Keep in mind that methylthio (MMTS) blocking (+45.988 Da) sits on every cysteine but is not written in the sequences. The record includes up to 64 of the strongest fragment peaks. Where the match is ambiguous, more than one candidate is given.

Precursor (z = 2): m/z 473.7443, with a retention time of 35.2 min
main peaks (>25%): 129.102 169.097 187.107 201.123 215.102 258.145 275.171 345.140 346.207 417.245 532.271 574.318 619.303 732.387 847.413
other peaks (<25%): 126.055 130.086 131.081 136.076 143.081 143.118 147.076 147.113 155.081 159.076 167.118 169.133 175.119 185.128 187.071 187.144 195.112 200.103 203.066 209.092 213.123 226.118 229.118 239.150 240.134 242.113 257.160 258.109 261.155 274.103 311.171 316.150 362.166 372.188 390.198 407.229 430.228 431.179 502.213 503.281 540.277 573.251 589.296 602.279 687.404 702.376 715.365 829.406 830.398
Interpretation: VDISDAAQK
Certainty: confident
Mods: none
Monoisotopic mass: 945.4767 Da
Precursor mass error: -2.8 ppm
Bond coverage: 8 of 8
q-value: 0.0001
Measured neutral mass: 945.474 Da
Stretches of unproven order: none
Identified fragments: 619.303 [y_6] | 732.387 [y_7] | 847.413 [y_8] | 187.107 [a_2] | 215.102 [b_2] | 129.102 [y_1-H2O] | 417.245 [y_4] | 258.145 [y_2-NH3] | 275.171 [y_2] | 201.123 [internal IS] | 346.207 [y_3] | 345.140 [internal SDAA] | 532.271 [y_5] | 274.103 [internal SDA] | 147.113 [y_1] | 257.160 [y_2-H2O] | 130.086 [y_1-NH3] | 316.150 [internal DIS] | 200.103 [internal AQ] | 258.109 [internal DAA] | 229.118 [internal DI] | 602.279 [y_6-NH3] | 431.179 [internal DISD] | 143.081 [internal AA] | 187.071 [internal DA] | 715.365 [y_7-NH3] | 203.066 [internal SD] | 829.406 [y_8-H2O]
Further peaks fit a co-eluting peptide: ASTIALENK [z=2] - 159.076 [b_2] | 261.155 [y_2] | 390.198 [y_3] | 503.281 [y_4] | 574.318 [y_5] | 687.404 [y_6]

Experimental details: Species: Marchantia polymorpha. The enzyme used for digestion was trypsin. Measured on Orbitrap Exploris 480 (HCD).